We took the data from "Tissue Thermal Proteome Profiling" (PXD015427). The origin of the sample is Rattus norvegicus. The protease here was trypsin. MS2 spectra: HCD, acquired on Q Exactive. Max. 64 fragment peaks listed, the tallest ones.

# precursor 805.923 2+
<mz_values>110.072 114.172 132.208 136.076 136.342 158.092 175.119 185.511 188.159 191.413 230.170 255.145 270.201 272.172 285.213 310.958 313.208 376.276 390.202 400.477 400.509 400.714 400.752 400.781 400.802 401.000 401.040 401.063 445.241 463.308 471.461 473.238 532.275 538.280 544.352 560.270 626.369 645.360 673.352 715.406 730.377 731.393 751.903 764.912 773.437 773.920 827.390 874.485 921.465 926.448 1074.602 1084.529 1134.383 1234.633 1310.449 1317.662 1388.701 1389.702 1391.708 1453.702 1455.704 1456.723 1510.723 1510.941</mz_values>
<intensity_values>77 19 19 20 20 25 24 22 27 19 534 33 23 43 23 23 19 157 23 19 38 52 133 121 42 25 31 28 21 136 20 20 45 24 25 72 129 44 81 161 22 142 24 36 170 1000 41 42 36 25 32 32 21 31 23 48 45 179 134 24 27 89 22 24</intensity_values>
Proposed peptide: [TMT6plex]-M[Oxidation]C[Carbamidomethyl]SLTFYSK[TMT6plex] [high, 99%]
Modified residues: a TMT 6/10/11-plex tag on the N-terminus, oxidation on M1, carbamidomethylation on C2 and a TMT 6/10/11-plex tag on K9; Formula: C66[13C]8H117N13[15N]2O20S2; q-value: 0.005
Marked peaks: 136.076 -> imm Y, 230.170 -> intact tag, 376.276 -> y1, 463.308 -> y2, 473.238 -> b2-CH4SO, 560.270 -> b3-CH4SO, 626.369 -> y3, 673.352 -> b4-CH4SO, 773.437 -> y4, 773.920 -> parent-CH4SO^2, 874.485 -> y5, 921.465 -> b6-CH4SO, 1074.602 -> y7, 1084.529 -> b7-CH4SO, 1234.633 -> y8